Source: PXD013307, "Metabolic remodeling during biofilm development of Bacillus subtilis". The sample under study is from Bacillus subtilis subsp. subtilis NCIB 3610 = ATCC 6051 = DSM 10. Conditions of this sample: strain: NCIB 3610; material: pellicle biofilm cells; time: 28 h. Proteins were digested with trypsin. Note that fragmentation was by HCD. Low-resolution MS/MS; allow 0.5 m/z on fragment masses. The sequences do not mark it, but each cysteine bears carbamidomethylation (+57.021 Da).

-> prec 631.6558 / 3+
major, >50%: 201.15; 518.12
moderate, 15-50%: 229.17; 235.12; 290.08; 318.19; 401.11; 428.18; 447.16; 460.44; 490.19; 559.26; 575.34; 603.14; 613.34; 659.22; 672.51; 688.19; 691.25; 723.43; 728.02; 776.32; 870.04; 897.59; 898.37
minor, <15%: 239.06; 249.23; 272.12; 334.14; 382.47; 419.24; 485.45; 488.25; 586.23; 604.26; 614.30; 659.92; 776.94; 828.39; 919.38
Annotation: 691.25 = y7, 919.38 = y9 +PM, 460.44 = y9 2+, 586.23 = y12 2+ +GGH, 659.22 = y13 2+ +F, 728.02 = y14 2+ +H, 776.32 = y15 2+ +P, 518.12 = y15 3+, 229.17 = b2 +DI, 723.43 = b6, 419.24 = b8 2+ +GG, 201.15 = a2
Assignment: DILPHFGGHPMAAGMTLK (99%)
Mods: none
Elemental formula: C85H133N23O22S2
Calculated monoisotopic mass: 1891.9437 Da
Error: +1.0 ppm
Intensity explained: 39%
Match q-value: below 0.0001
Stretches of unproven order: D1-I2, P10-M11, A12-K18